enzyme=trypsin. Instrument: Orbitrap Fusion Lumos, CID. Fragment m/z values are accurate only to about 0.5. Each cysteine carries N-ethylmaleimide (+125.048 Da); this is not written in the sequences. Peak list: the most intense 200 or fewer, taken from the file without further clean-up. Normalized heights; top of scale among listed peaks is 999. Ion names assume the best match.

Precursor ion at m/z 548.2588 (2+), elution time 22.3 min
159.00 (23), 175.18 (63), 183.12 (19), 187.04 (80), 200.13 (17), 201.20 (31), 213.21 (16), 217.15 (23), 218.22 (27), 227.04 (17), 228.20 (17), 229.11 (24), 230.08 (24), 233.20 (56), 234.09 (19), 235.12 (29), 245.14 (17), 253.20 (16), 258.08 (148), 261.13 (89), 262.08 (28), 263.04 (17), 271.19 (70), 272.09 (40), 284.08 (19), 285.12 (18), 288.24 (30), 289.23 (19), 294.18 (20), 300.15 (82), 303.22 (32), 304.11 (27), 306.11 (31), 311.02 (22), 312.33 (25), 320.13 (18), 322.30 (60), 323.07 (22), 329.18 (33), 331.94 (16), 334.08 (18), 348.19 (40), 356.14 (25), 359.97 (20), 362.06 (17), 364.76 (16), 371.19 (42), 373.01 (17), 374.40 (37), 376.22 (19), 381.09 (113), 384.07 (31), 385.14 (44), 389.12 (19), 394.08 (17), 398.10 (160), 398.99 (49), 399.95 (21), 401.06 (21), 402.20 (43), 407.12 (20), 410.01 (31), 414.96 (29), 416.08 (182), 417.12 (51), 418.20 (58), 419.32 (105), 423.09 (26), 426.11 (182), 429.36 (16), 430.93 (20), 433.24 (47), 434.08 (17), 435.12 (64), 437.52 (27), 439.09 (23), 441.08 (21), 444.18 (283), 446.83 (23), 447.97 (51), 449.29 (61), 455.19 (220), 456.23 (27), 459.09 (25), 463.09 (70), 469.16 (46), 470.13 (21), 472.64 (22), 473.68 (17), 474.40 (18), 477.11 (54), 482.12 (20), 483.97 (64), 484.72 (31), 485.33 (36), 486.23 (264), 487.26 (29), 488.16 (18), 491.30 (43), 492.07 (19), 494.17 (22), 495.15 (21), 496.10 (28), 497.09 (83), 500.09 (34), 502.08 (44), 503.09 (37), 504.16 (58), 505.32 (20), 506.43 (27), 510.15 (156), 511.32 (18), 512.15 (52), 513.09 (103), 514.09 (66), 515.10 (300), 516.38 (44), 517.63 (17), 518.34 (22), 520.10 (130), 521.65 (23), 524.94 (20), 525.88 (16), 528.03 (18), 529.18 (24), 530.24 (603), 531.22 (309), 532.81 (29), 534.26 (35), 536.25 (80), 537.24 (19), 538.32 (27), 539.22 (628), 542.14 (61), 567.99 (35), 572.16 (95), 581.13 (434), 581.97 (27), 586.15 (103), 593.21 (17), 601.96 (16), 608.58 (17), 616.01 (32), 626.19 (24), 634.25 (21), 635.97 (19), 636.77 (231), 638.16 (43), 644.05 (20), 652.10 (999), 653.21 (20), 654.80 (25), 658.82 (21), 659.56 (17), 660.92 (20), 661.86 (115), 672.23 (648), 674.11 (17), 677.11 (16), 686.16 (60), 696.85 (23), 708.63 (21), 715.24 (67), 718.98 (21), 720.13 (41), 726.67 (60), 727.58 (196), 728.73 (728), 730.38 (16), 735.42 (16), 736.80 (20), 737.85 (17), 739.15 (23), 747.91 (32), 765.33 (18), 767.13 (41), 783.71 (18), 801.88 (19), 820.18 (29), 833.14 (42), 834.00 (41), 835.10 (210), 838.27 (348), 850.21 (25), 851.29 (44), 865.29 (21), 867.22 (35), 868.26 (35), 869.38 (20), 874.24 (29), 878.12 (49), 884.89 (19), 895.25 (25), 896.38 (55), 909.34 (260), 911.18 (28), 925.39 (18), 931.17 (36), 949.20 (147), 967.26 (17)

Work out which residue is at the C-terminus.
That is lysine (K).

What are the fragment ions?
{"381.09": "y3 +YAK", "510.15": "y4 +E", "581.13": "y5 +A", "652.10": "y6 +A", "838.27": "y7 +W", "909.34": "y8 +A", "455.19": "y8^2", "513.09": "y9^2 +D", "187.04": "b2 +AD", "258.08": "b3 +A", "444.18": "b4 +W", "515.10": "b5 +A", "586.15": "b6 +A", "715.24": "b7 +E", "949.20": "b9 +YA", "634.25": "y6-H2O", "426.11": "b4-H2O", "497.09": "b5-H2O", "416.08": "a4", "539.22": "precursor-H2O^2", "511.32": "y4 iso1", "581.97": "y5 iso1", "653.21": "y6 iso1"}

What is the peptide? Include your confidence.
ADAWAAEYAK, confident

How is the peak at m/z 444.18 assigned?
The ion b4 gives the peak at m/z 444.18; it corresponds to the first 4 residues (ADAW), charge 1+.